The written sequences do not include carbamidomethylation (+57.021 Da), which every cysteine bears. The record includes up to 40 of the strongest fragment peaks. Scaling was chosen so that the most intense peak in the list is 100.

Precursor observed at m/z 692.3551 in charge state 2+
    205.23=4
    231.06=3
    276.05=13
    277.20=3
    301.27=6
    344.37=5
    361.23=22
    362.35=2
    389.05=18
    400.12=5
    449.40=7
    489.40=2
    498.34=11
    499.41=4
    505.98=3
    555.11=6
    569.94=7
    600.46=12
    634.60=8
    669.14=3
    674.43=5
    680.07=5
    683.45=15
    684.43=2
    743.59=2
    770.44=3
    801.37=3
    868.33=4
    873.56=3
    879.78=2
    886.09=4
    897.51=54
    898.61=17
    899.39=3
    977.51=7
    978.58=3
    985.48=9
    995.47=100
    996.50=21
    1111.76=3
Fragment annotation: 995.47 y9, 205.23 b2 +FG, 276.05 b3 +A, 389.05 b4 +L, 985.48 b10, 400.12 y4-H3PO4, 600.46 y6-H3PO4, 897.51 y9-H3PO4, 977.51 y9-H2O, 505.98 y10-H3PO4(2+), 569.94 y12-H3PO4(2+), 868.33 b9-H2O, 1111.76 b12-H3PO4, 361.23 a4, 498.34 y4 or y9(2+), 683.45 precursor-H2O(2+), 898.61 y9-H3PO4+i, 978.58 y9-H2O+i, 996.50 y9+i
Best candidate: FGALPSLTVVGS(ph)R - very strong
Formula: C59H99N16O20P | Calculated mass: 1382.6959 Da | Explained intensity: 80% | Backbone bonds with an ion: 4 of 12 | Neutral mass: 1382.696 Da

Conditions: For digestion, trypsin was used. Instrument: LTQ Orbitrap. Fragment m/z values are accurate only to about 0.5.